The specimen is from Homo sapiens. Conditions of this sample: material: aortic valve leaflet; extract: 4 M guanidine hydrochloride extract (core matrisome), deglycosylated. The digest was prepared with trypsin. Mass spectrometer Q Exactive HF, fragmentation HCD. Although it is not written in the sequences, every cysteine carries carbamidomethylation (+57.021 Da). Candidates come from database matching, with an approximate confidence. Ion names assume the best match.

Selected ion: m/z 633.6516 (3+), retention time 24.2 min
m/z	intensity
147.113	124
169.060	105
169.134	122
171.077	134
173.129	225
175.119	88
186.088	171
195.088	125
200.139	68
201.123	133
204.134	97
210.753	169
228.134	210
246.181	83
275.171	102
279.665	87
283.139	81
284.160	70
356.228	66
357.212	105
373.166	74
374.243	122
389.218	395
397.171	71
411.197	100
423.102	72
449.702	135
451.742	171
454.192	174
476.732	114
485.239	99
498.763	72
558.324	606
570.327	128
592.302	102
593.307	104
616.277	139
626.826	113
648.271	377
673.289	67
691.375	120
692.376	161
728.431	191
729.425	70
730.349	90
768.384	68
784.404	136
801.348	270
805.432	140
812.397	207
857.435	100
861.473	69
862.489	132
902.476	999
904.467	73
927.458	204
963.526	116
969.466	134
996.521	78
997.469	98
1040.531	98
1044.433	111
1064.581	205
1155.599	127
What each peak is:
147.11 → y1 +K
805.43 → y7
902.48 → y8 +P
451.74 → y8 2+
857.44 → y15 2+
186.09 → b2 +GQ
673.29 → b6
801.35 → b7 +Q
449.70 → b8 2+ +P
997.47 → b9 +V
169.06 → b2-NH3
283.14 → int PGQ
411.20 → int PGQQ
Match: GQSEDRQPVPGQQMTLK (90%)
Modifications: none
Chemical formula: C78H131N25O28S
Matched intensity: 27%
Backbone bonds with an ion: 7 of 16
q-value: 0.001
Source protein: Complement C3 (C3, P01024)
Protein positions: 568-584
Observed mass: 1897.933 Da